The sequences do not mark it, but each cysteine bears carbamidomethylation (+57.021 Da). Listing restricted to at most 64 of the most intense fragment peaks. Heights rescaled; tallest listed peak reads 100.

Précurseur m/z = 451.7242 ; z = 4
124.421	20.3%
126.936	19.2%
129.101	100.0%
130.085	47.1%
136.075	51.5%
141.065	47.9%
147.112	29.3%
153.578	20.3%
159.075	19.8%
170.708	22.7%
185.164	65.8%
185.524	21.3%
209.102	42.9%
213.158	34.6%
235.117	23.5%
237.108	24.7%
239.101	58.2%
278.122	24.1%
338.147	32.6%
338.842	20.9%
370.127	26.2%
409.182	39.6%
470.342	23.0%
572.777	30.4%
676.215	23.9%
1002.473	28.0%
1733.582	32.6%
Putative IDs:
  HAEAAGMKNPHLDEGVK (highly likely)
PTMs: none
Formula: C76H122N24O25S
Calculated mass: 1802.8734 Da
Error: -3.1 ppm
Bonds covered: 5 of 16
Source protein: Metal-binding protein SmbP (smbP, A0A0K2GGB0)
Protein's organism: Nitrospira moscoviensis
Stretches of unproven order: H1-A2, A5-H11, L12-V16
What each peak is:
ion	m/z
y1-H2O	129.101
y1-NH3	130.085
y1	147.112
b2	209.102
b3	338.147
b4	409.182
b11++	572.777

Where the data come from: Species of origin: Nitrospira moscoviensis. Conditions of this sample: run type: fraction series; strain: M-1; genome: NZ_CP011801.1; material: cells; medium: NOB mineral salts medium with nitrite; setting: membrane bioreactor, steady state; extract: soluble protein fraction, high pH reversed-phase fractionated; fraction: high pH fraction 8. Digest: trypsin. The mass spectrometer used for acquisition was Q Exactive.